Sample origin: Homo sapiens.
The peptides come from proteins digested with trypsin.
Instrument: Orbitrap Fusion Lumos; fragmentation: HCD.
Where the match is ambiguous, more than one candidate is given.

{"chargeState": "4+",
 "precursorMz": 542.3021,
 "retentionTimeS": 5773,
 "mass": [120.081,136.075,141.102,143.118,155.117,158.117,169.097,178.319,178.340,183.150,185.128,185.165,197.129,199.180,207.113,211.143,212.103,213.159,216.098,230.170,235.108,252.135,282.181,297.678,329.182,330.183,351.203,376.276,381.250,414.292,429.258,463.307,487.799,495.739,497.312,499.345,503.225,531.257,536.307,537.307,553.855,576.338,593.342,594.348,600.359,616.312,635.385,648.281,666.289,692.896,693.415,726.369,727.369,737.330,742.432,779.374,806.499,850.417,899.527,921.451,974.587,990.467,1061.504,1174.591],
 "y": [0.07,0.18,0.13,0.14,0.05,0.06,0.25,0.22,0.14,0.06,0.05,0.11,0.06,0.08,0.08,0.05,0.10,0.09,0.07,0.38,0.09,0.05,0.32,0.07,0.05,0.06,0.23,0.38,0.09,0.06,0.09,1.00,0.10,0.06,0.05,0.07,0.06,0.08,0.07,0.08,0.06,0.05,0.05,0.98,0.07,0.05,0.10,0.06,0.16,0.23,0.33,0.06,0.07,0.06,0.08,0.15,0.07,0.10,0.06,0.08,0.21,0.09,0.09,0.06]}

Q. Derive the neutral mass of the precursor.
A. 2165.179 Da, calculated as (m/z − 1.00728) × 4.

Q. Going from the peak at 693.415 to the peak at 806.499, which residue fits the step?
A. A gap of 113.084 fits leucine or isoleucine (L/I), residue mass 113.084.

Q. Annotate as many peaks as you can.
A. 376.28 is y1; 463.31 is y2; 594.35 is y3; 297.68 is y3++; 693.42 is y4; 806.50 is y5; 974.59 is y7; 487.80 is y7++; 235.11 is b2; 666.29 is b6; 779.37 is b7; 850.42 is b8; 921.45 is b9; 576.34 is y3-H2O; 330.18 is b3-H2O; 648.28 is b6-H2O; 990.47 is b10-H2O; 1061.50 is b11-H2O; 1174.59 is b12-H2O; 207.11 is a2; 141.10 is internal PA-CO; 169.10 is internal PA; 183.15 is internal LP-CO; 185.13 is internal AI; 185.17 is internal LV-CO; 211.14 is internal LP; 213.16 is internal LV; 282.18 is internal ALP; 381.25 is internal PALV; 136.08 is imm(Y); 230.17 is whole tag

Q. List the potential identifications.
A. YAIC(+57.02)SALAASALPALVMSK(+229.16)
Assignment confidence: 99%

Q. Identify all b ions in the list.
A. b2, b6, b7, b8 and b9.